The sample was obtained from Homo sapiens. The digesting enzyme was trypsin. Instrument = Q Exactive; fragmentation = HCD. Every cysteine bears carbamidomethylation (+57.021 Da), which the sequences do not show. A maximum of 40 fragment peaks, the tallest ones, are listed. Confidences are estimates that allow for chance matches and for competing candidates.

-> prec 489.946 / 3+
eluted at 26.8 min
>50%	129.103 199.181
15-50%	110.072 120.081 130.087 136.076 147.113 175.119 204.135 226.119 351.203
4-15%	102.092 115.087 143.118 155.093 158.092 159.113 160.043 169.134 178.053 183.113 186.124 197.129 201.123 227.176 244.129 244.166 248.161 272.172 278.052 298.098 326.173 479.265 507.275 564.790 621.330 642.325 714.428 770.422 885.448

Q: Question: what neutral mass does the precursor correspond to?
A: Taking the proton mass 1.00728 off the m/z and then multiplying by 3 gives 1466.816 Da.

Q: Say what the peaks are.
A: 147.113 [y1], 204.135 [y2], 351.203 [y3], 479.265 [y4], 642.325 [y5], 770.422 [y6], 885.448 [y7], 507.275 [y8++], 564.790 [y9++], 621.330 [y10++], 227.176 [b2], 129.103 [y1-H2O], 130.087 [y1-NH3], 186.124 [y2-H2O], 199.181 [a2], 244.129 [int DK], 120.081 [Imm-F], 136.076 [Imm-Y]

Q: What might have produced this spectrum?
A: LILDKDKYQFGK [near certain, 99%]

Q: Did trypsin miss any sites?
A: Missed after K5 and K7; count 2.

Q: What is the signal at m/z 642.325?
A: The m/z 642.325 peak is y5, meaning the last 5 residues (YQFGK), charge 1+.